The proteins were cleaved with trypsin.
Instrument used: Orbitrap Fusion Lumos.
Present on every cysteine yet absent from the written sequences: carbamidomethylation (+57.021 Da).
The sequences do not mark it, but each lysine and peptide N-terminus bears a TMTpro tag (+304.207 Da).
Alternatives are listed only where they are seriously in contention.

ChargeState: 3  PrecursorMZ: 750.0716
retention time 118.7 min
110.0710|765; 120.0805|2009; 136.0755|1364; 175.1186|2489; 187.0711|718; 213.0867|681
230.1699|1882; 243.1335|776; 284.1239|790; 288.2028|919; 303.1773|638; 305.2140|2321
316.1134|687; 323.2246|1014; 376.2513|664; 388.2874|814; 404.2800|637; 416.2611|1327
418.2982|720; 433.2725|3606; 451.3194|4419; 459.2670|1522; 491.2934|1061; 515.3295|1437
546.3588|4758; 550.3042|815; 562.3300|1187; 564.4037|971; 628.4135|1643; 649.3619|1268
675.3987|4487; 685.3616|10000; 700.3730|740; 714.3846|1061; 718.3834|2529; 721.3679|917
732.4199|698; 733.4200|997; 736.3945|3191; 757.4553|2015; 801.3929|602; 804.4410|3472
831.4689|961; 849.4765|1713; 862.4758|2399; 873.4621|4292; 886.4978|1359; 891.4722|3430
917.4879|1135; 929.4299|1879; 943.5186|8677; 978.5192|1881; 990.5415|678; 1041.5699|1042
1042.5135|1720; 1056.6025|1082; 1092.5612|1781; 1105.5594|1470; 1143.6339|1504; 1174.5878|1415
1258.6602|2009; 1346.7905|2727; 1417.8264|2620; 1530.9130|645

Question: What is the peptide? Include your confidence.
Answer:
#1 QLEESVDSLGEELVQLR, 0.99

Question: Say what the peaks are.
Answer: 175.1186: y1, 187.0711: int GE, 243.1335: int LE, 288.2028: y2, 305.2140: cleaved tag, 316.1134: int GEE, 416.2611: y3, 433.2725: b1, 515.3295: y4, 546.3588: b2, 628.4135: y5, 675.3987: b3, 757.4553: y6, 804.4410: b4, 873.4621: b5-H2O, 886.4978: y7, 891.4722: b5, 943.5186: y8, 990.5415: b6, 1056.6025: y9, 1105.5594: b7, 1143.6339: y10, 1174.5878: b8-H2O, 1258.6602: y11
Looks chimeric with: WASSLENLLEDPEGVQR, charge 3, m/z 749.72; its peaks: 303.1773: y2, 459.2670: y4, 562.3300: b2, 649.3619: b3, 685.3616: y6, 736.3945: b4, 849.4765: b5, 929.4299: y8, 978.5192: b6, 1042.5135: y9, 1092.5612: b7